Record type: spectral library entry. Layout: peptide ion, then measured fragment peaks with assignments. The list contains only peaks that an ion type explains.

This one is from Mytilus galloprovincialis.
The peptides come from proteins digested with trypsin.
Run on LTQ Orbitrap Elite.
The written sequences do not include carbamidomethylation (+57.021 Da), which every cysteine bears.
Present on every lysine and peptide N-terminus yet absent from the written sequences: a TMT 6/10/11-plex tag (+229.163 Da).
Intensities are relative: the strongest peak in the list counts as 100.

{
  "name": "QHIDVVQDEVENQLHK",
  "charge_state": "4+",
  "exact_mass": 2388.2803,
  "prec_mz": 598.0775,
  "mz_values": [101.071, 102.055, 110.071, 201.123, 215.102, 229.118, 230.170, 243.109, 244.093, 330.233, 355.124, 358.229, 362.201, 373.135, 376.276, 467.293, 472.203, 495.287, 513.335, 608.370, 626.419, 723.398, 754.477, 822.466, 868.521, 921.537, 997.557],
  "intensity_values": [15, 8, 36, 9, 6, 8, 53, 9, 12, 9, 9, 28, 6, 9, 60, 16, 9, 100, 88, 15, 38, 85, 9, 19, 24, 9, 24],
  "annotation": ["Q immonium", "E immonium", "H immonium", "ID-28 internal", "DV internal", "ID internal", "cleaved tag", "NQ internal", "QD internal", "a(1)", "QDE-18 internal", "b(1)", "b(4)^2", "QDE internal", "y(1)", "a(2)", "VQDE internal", "b(2)", "y(2)", "b(3)", "y(3)", "b(4)", "y(4)", "b(5)", "y(5)", "b(6)", "y(6)"]
}
Reliability: confident

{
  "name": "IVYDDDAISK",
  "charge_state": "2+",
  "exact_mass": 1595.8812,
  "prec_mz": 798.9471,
  "mz_values": [230.171, 315.260, 343.255, 376.277, 442.323, 463.309, 647.430, 720.416, 762.457, 835.444, 950.467, 992.508, 1021.505, 1134.584, 1155.574, 1254.632],
  "intensity_values": [100, 45, 41, 16, 25, 20, 24, 18, 12, 14, 54, 33, 20, 19, 15, 24],
  "annotation": ["cleaved tag", "a(1)", "b(1)", "y(1)", "b(2)", "y(2)", "y(4)", "b(4)", "y(5)", "b(5)", "b(6)", "y(7)", "b(7)", "b(8)", "y(8)", "y(9)"]
}
Reliability: confident

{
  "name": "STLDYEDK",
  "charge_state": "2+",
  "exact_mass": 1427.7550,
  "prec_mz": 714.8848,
  "mz_values": [136.076, 230.170, 289.207, 317.203, 376.276, 390.255, 418.250, 491.303, 503.337, 531.335, 602.333, 620.347, 646.362, 783.408, 809.424, 898.428, 910.470, 938.461, 1053.495, 1112.567],
  "intensity_values": [4, 100, 5, 13, 39, 6, 19, 11, 5, 7, 5, 10, 67, 25, 8, 14, 7, 7, 24, 10],
  "annotation": ["Y immonium", "cleaved tag", "a(1)", "b(1)", "y(1)", "a(2)", "b(2)", "y(2)", "a(3)", "b(3)", "y(3)-18", "y(3)", "b(4)", "y(4)", "b(5)", "y(5)", "a(6)", "b(6)", "b(7)", "y(7)"]
}
Reliability: confident